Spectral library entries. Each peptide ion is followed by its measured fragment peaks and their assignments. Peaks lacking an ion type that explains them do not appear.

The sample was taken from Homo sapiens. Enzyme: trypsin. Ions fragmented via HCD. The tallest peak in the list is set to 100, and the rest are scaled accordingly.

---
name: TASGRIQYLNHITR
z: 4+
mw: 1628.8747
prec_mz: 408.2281
mass_to_charge: [110.07, 136.08, 145.10, 173.09, 175.12, 251.15, 252.11, 259.14, 263.66, 276.17, 301.16, 312.17, 368.71, 371.24, 389.25, 486.61, 486.94, 510.29, 526.31, 623.33, 640.36, 677.38, 685.89, 753.44, 916.50]
intensity: [38, 29, 100, 23, 18, 5, 4, 3, 26, 38, 5, 5, 3, 5, 61, 64, 68, 22, 45, 13, 60, 18, 10, 12, 9]
label: ["immonium H", "immonium Y", "a2", "b2", "y1", "int HI", "int NH", "y2-NH3", "y4++", "y2", "int SGR", "y5-NH3++", "y6-NH3++", "y3-H2O", "y3", "y12+++", "y12+++ 13C", "y13+++", "y4", "y5-NH3", "y5", "y11-NH3++", "y11++", "y6", "y7"]
ID confidence: very strong

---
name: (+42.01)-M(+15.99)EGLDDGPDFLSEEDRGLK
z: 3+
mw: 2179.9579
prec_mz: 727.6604
mass_to_charge: [102.06, 120.08, 129.10, 130.09, 147.11, 155.08, 162.06, 171.11, 187.07, 190.05, 201.12, 213.09, 229.12, 255.10, 270.11, 312.12, 317.22, 319.10, 376.12, 473.32, 588.35, 597.31, 703.35, 717.39, 731.86, 789.38, 789.88, 846.43, 846.89, 847.39, 915.45, 931.94, 933.46, 1046.55, 1193.61, 1405.70, 1462.72]
intensity: [9, 41, 15, 10, 17, 6, 12, 6, 10, 100, 7, 17, 6, 10, 16, 6, 6, 9, 25, 15, 7, 6, 11, 8, 27, 9, 13, 11, 9, 11, 5, 7, 53, 22, 18, 7, 9]
label: ["immonium E", "immonium F", "y1-H2O", "y1-NH3", "y1", "int GP", "a1", "int GL", "int EG", "b1", "int LS", "int PD", "int LD", "b2-CH4SO", "int DGP", "b3-CH4SO", "y3", "b2", "b3", "y4", "y5", "y10++", "y12++", "y6", "y13++", "y14++", "y14++ 13C", "y7", "y15++", "y15++ 13C", "y8-H2O", "y17++", "y8", "y9", "y10", "y12", "y13"]
ID confidence: very strong

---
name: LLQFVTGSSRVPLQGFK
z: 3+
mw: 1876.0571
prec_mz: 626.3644
mass_to_charge: [120.08, 129.10, 130.09, 147.11, 199.18, 227.18, 242.15, 248.14, 276.14, 294.18, 351.20, 355.24, 375.20, 516.31, 559.82, 588.33, 638.86, 688.39, 761.93, 816.95, 817.44, 825.95, 882.50, 1175.66, 1276.71]
intensity: [16, 10, 8, 14, 83, 30, 12, 13, 11, 7, 18, 20, 7, 5, 9, 37, 73, 63, 100, 15, 61, 91, 20, 11, 23]
label: ["immonium F", "y1-H2O", "y1-NH3", "y1", "a2", "b2", "int LQ", "int QF-CO", "int QF", "y2", "y3", "b3", "int QFV", "y9++", "y10++", "y11++", "y12++", "y13++", "y14++", "y15-H2O++", "y15-NH3++", "y15++", "y16++", "y11", "y12"]
ID confidence: very strong